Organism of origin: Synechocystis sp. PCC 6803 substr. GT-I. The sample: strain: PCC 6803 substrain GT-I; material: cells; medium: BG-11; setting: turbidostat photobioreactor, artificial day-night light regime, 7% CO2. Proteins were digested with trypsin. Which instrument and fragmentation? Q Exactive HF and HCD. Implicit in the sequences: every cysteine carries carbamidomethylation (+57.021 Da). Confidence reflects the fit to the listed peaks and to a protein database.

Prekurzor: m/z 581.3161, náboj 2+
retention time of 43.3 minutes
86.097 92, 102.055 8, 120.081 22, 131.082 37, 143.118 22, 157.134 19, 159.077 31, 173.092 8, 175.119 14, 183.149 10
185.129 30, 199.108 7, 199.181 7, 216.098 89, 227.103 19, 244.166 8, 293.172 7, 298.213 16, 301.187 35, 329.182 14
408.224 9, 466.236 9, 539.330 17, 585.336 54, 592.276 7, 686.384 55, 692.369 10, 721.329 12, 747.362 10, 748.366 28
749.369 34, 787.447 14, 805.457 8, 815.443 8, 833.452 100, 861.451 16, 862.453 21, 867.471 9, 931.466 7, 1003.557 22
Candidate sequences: {"SAGLFTPS(+27.99)VVR": 0.85}
Chemical formula: C52H84N14O16 | Theoretical neutral mass: 1160.6190 Da | Intensity explained: 63% | Backbone bonds with an ion: 6 of 10 | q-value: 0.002 | From protein: Sll1130 protein (sll1130, P73488) | Residues: 68-78 | Species: Synechocystis sp. | Precursor neutral mass: 1160.618 Da
Peaks accounted for: {"175.119": "y1", "585.336": "y5", "293.172": "y5^2", "686.384": "y6", "833.452": "y7", "1003.557": "y9", "159.077": "b2", "216.098": "b3", "329.182": "b4", "815.443": "y7-H2O", "408.224": "y7-H2O^2", "131.082": "a2", "301.187": "a4", "199.108": "TP internal", "86.097": "L/I immonium", "120.081": "F immonium"}